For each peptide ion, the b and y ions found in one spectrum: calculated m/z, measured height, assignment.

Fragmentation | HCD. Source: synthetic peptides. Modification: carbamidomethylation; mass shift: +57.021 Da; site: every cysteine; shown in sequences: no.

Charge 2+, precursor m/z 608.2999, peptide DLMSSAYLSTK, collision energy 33
147.113 15 y(1)+
229.118 77 b(2)+
248.160 11 y(2)+
335.193 41 y(3)+
360.159 8 b(3)+
447.191 2 b(4)+
448.277 24 y(4)+
611.340 22 y(5)+
682.377 19 y(6)+
769.409 39 y(7)+
856.441 100 y(8)+
987.482 54 y(9)+

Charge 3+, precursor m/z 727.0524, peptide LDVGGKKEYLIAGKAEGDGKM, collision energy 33
150.058 32 y(1)+
229.118 95 b(2)+
278.153 19 y(2)+
328.187 17 b(3)+
335.175 56 y(3)+
385.208 6 b(4)+
418.203 9 y(8)++
442.230 4 b(5)+
446.713 11 y(9)++
450.202 6 y(4)+
482.232 24 y(10)++
495.766 10 b(9)++
507.223 23 y(5)+
552.308 27 b(10)++
570.325 12 b(6)+
608.850 14 b(11)++
636.266 19 y(6)+
644.369 10 b(12)++
672.880 5 b(13)++
698.420 6 b(7)+
707.303 53 y(7)+
736.927 17 b(14)++
772.446 16 b(15)++
805.416 15 y(15)++
827.462 14 b(8)+
835.398 14 y(8)+
836.967 8 b(16)++
865.478 7 b(17)++
892.419 64 y(9)+
897.975 8 y(17)++
922.991 35 b(18)++
926.485 33 y(18)++
951.502 15 b(19)++
963.456 100 y(10)+
976.019 14 y(19)++
990.525 33 b(9)+
1015.549 14 b(20)++
1033.533 10 y(20)++
1076.541 25 y(11)+
1103.609 45 b(10)+
1189.625 6 y(12)+
1216.694 14 b(11)+
1287.731 10 b(12)+
1344.752 6 b(13)+

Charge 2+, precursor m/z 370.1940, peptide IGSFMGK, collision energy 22
171.113 10 b(2)+
204.134 6 y(2)+
258.145 1 b(3)+
335.175 5 y(3)+
482.243 4 y(4)+
569.275 23 y(5)+
626.297 100 y(6)+

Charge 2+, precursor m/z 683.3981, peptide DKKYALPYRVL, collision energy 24
132.102 2 y(1)+
244.129 27 b(2)+
372.224 29 b(3)+
387.271 4 y(3)+
535.287 32 b(4)+
550.335 2 y(4)+
561.837 72 y(9)++
568.317 9 b(9)++
606.325 20 b(5)+
617.851 17 b(10)++
625.885 87 y(10)++
647.388 100 y(5)+
719.409 52 b(6)+
760.472 34 y(6)+
831.509 56 y(7)+
994.572 82 y(8)+
1122.667 17 y(9)+

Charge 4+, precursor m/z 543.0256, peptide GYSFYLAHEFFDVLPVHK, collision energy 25
147.113 3 y(1)+
221.092 30 b(2)+
240.650 13 y(4)++
284.172 10 y(2)+
297.192 7 y(5)++
308.124 7 b(3)+
346.726 5 y(6)++
383.240 3 y(3)+
404.240 3 y(7)++
477.774 3 y(8)++
480.293 100 y(4)+
517.949 3 y(13)+++
572.303 15 y(14)+++
593.377 23 y(5)+
621.326 16 y(15)+++
650.337 49 y(16)+++
684.359 6 y(11)++
692.445 9 y(6)+
719.878 15 y(12)++
739.325 5 b(12)++
776.420 20 y(13)++
807.472 15 y(7)+
857.951 63 y(14)++
954.541 5 y(8)+
1101.609 3 y(9)+
1230.652 1 y(10)+
1477.642 2 b(12)+

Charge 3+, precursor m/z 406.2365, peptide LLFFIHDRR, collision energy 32
166.114 7 y(2)++
175.119 100 y(1)+
227.175 19 b(2)+
292.157 17 y(4)++
331.220 61 y(2)+
348.699 19 y(5)++
422.233 43 y(6)++
446.247 7 y(3)+
495.767 89 y(7)++
552.309 33 y(8)++
583.306 5 y(4)+